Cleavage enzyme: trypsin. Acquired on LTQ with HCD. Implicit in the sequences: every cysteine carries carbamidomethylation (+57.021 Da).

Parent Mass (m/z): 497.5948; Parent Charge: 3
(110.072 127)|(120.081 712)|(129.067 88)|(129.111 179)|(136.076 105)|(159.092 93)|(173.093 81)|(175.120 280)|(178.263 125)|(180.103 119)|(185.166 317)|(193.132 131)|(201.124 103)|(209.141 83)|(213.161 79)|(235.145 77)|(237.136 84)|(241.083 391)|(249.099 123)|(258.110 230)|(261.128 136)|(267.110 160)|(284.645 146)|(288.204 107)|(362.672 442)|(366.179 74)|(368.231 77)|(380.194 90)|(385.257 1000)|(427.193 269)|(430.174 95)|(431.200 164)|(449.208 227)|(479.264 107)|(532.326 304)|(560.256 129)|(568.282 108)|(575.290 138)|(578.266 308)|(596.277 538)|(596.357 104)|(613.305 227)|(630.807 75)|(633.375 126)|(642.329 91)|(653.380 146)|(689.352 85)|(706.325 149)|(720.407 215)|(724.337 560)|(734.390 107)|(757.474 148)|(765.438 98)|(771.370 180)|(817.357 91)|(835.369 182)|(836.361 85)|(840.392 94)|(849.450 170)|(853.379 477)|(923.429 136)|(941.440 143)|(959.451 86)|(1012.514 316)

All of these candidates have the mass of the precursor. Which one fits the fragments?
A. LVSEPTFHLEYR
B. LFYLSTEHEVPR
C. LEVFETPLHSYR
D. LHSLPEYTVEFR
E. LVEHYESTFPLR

Answer: E (LVEHYESTFPLR). Ion types: b and y; matched: 3 for A, 2 for B, 3 for C, 2 for D and 16 for E.

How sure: confident
Peaks accounted for: imm. H at 110.072; imm. F at 120.081; imm. Y at 136.076; y1 at 175.120; a2 at 185.166; y3++ at 193.132; b2 at 213.161; int(EH-H2O) at 249.099; int(EH) at 267.110; y2 at 288.204; int(VEH) at 366.179; y3-NH3 at 368.231; y3 at 385.257; int(EHY) at 430.174; b4 at 479.264; y4 at 532.326; y9++ at 575.290; y10-H2O++ at 630.807; y5 at 633.375; b5 at 642.329; y11++ at 689.352; y6 at 720.407; b6 at 771.370; b7-H2O at 840.392; y7 at 849.450; b8-H2O at 941.440; b8 at 959.451; y8 at 1012.514